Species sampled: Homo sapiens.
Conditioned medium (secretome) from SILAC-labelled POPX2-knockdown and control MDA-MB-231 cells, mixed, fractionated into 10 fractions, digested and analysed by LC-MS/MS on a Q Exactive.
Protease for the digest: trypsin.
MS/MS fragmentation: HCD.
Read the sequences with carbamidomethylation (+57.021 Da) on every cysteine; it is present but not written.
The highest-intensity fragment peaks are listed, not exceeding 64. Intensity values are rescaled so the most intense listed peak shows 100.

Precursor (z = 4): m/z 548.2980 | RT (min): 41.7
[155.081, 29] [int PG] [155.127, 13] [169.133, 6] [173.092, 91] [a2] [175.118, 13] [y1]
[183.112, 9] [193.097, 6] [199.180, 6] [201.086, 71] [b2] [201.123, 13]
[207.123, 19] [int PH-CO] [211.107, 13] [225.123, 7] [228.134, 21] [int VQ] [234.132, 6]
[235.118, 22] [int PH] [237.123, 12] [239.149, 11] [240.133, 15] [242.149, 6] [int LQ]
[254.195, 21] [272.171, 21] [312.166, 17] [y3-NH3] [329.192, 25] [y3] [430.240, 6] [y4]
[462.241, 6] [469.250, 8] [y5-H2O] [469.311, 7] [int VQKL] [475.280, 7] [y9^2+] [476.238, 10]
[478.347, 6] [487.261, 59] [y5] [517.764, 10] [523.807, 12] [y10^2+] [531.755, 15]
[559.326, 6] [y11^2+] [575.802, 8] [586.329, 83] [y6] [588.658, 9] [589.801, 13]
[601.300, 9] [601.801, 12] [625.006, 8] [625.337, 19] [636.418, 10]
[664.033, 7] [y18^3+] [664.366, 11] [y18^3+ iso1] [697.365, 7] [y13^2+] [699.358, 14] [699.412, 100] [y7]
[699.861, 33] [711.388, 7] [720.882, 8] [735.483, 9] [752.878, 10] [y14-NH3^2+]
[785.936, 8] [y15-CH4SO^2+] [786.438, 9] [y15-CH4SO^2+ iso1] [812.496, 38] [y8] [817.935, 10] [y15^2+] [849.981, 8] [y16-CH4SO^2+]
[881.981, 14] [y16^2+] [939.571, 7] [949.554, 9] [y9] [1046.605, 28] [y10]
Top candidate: AEVQKLQM(ox)EAPHIIVGTPGR, 0.99
Elemental formula: C95H160N28O29S; Theoretical neutral mass: 2189.1627 Da; Bonds covered: 14 of 19; Residues the ladder does not order: A1-E2, V3-Q4, L6-Q7, M8-E9, P18-G19